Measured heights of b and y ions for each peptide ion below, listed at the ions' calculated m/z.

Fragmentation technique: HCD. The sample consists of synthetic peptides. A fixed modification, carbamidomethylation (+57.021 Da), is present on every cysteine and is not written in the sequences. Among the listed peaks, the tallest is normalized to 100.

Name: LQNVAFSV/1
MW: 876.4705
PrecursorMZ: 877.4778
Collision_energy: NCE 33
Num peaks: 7
205.118 9 y2
242.150 100 b2
352.187 2 y3
356.193 87 b3
455.261 22 b4
526.298 9 b5
673.367 3 b6

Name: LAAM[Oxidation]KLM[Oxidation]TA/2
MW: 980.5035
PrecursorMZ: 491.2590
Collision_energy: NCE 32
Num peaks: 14
185.128 100 b2
191.103 41 y2
256.166 17 b3
338.138 9 y3
399.198 22 y7^2
403.201 5 b4
434.717 6 y8^2
451.222 8 y4
531.296 22 b5
579.317 43 y5
726.352 40 y6
791.415 6 b7
797.390 80 y7
868.427 46 y8

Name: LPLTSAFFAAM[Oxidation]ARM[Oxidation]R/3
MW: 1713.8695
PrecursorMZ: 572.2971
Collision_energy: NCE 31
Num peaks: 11
175.119 4 y1
211.144 46 b2
324.228 7 b3
425.276 3 b4
493.239 4 y8^2
566.773 10 y9^2
602.292 11 y10^2
645.808 33 y11^2
696.328 100 y5
752.874 59 y13^2
801.400 23 y14^2

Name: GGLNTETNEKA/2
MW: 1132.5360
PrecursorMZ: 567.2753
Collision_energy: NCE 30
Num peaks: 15
115.050 6 b2
218.150 27 y2
228.134 59 b3
342.177 18 b4
347.193 12 y3
443.225 11 b5
453.712 10 y8^2
461.235 17 y4
562.283 56 y5
572.267 4 b6
673.315 15 b7
691.326 53 y6
792.373 89 y7
906.416 100 y8
916.401 6 b9